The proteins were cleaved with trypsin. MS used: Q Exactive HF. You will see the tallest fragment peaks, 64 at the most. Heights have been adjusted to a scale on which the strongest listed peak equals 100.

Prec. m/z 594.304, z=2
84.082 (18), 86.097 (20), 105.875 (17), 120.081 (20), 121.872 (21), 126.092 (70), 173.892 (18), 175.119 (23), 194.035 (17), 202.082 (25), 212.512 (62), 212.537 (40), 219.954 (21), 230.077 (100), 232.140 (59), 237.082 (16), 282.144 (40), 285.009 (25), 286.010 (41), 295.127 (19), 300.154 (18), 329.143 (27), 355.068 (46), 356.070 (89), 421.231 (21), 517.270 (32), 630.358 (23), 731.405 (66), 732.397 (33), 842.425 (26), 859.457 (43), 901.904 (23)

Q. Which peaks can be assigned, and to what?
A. 175.119 -> y1, 232.140 -> y2, 517.270 -> y4, 630.358 -> y5, 731.405 -> y6, 859.457 -> y7, 230.077 -> b2, 329.143 -> b3, 421.231 -> b7²⁺, 842.425 -> y7-NH3, 202.082 -> a2, 86.097 -> imm. L/I, 126.092 -> imm. K(ac)-NH3

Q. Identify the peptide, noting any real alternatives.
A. NDVQTLK[Acetyl]DGR - 99%